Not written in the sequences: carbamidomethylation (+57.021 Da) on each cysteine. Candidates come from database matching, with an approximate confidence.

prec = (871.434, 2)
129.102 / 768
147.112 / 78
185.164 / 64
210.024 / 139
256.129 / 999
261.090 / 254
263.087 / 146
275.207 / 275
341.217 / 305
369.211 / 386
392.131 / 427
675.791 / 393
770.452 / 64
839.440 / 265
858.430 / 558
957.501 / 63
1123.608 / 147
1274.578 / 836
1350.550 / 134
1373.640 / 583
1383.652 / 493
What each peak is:
ion	m/z
b3	256.129
a4	341.217
b4	369.211
y8	858.430
y9	957.501
y12	1274.578
y13	1373.640
Suggested sequence: SPAIVSDDVPLDSAAER [90%]
Mods: none
Formula: C73H120N20O29
Calculated mass: 1740.8530 Da
Backbone bonds with an ion: 5 of 16
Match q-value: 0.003
Species: Pseudomonas putida
Measured neutral mass: 1740.853 Da

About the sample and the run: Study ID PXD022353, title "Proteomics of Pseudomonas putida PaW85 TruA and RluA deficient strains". Material from Pseudomonas putida KT2440 was analysed. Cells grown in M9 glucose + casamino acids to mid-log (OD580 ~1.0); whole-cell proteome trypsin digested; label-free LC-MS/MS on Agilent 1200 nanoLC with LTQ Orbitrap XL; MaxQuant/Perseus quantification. Sample conditions: strain: PaW85 (KT2440 isogenic); material: whole cells; genotype: rluA deletion; medium: M9 glucose + casamino acids; time: mid-log phase. Protease: trypsin. Instrument for these spectra: LTQ Orbitrap XL.